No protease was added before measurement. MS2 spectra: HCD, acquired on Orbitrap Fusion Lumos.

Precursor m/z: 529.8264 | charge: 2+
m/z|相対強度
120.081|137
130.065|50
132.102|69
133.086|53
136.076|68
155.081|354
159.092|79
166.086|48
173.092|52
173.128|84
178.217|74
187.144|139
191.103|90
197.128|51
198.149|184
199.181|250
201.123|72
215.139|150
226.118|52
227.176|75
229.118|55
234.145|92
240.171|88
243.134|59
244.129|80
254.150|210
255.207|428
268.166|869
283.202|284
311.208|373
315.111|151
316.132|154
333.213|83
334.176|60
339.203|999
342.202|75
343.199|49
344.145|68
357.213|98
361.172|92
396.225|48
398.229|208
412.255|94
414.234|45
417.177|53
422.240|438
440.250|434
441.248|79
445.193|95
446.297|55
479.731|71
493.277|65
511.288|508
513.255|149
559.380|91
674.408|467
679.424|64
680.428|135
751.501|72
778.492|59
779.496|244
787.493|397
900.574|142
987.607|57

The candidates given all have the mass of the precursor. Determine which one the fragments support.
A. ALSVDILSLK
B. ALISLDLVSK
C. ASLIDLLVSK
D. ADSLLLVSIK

Which one? C, ASLIDLLVSK. The b and y ion matches total 2 for A, 5 for B, 8 for C and 3 for D.

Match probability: 0.99
What each peak is:
ion	m/z
y2+	234.15
y3+	333.21
y4+	446.30
y5+	559.38
y6+	674.41
y7+	787.49
y8+	900.57
y9+	987.61
b3-H2O+	254.15